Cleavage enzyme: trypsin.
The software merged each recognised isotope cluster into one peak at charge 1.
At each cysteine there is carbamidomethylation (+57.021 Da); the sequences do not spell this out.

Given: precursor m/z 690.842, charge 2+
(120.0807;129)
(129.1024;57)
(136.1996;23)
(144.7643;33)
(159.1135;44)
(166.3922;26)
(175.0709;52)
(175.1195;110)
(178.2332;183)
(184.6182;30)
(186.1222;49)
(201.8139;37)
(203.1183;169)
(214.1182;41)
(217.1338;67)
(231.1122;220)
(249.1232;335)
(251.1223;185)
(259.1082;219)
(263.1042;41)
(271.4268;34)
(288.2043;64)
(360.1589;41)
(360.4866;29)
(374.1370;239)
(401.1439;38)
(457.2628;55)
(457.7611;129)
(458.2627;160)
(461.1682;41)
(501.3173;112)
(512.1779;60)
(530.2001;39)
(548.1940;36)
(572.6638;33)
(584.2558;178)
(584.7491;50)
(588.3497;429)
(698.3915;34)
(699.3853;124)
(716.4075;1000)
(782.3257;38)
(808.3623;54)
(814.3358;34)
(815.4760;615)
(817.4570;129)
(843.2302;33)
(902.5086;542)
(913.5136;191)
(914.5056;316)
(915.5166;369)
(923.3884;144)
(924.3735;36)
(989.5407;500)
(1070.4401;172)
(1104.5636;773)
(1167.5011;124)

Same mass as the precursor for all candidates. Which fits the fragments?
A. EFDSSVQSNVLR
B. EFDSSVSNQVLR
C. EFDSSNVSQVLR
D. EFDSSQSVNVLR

Best fit: A
The matched b and y ions number 9 for A, 7 for B, 6 for C and 7 for D.

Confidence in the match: 0.99
Annotated peaks:
120.0807: imm(F)
175.0709: internal-SS
175.1195: y1
214.1182: internal-NV
249.1232: a2
259.1082: b2-H2O
263.1042: internal-FD
288.2043: y2
374.1370: b3-H2O
461.1682: b4-H2O
501.3173: y4
588.3497: y5
698.3915: y6-H2O
699.3853: y6-NH3
716.4075: y6
815.4760: y7
902.5086: y8
989.5407: y9
1104.5636: y10